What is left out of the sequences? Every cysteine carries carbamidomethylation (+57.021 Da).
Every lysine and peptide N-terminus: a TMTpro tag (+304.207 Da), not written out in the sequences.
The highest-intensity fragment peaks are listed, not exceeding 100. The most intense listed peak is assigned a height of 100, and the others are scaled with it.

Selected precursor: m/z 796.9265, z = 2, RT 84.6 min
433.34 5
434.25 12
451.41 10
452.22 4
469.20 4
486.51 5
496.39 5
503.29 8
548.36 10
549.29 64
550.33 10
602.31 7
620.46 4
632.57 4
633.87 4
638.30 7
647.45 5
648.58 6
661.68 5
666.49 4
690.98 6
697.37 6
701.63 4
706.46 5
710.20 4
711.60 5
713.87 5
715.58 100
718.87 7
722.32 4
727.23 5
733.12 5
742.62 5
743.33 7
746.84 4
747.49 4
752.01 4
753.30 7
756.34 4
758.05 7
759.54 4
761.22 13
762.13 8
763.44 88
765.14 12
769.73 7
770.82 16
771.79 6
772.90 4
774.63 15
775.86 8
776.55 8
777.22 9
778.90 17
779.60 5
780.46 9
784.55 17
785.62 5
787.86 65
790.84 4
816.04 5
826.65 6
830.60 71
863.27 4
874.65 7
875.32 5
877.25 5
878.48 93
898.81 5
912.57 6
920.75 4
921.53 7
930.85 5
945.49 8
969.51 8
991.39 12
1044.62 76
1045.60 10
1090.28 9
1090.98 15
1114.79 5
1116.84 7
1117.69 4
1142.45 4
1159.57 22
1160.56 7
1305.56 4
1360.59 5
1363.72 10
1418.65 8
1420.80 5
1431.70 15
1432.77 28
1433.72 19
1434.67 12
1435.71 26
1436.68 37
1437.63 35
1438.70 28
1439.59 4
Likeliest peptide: EDVDDLVSQLR (very strong, 99%)
PTMs: only the fixed ones | Chemical formula: C61[13C]7H114N16[15N]2O25 | Monoisotopic mass: 1591.8378 Da | Error: +0.4 ppm | Explained intensity: 50% | Bond coverage: 9 of 10 | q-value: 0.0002 | Protein match: Nucleoprotein TPR (TPR, P12270) | Residues: 932-942 | Residues whose order the peaks leave open: S8-Q9
Identified fragments: b1 434.25 | y4 503.29 | b2 549.29 | b2 13C 550.33 | y5 602.31 | a3 620.46 | b3 648.58 | y6 715.58 | b4 763.44 | precursor-H2O^2+ 787.86 | y7 830.60 | b5 878.48 | y8 945.49 | b6 991.39 | y9 1044.62 | y9 13C 1045.60 | y10 1159.57 | y10 13C 1160.56 | b9 1305.56 | b10 1418.65

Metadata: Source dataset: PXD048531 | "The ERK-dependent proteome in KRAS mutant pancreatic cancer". The sample derives from Homo sapiens. The sample: material: cultured cells; health: pancreatic ductal adenocarcinoma (KRAS mutant); extract: total peptides (global proteome); multiplexed conditions: SCH772984 1 uM vs vehicle (DMSO), 1 h and 24 h; fraction: 8. Proteins were proteolysed with trypsin. Setup: Orbitrap Fusion Lumos, CID. Fragment m/z values are accurate only to about 0.5.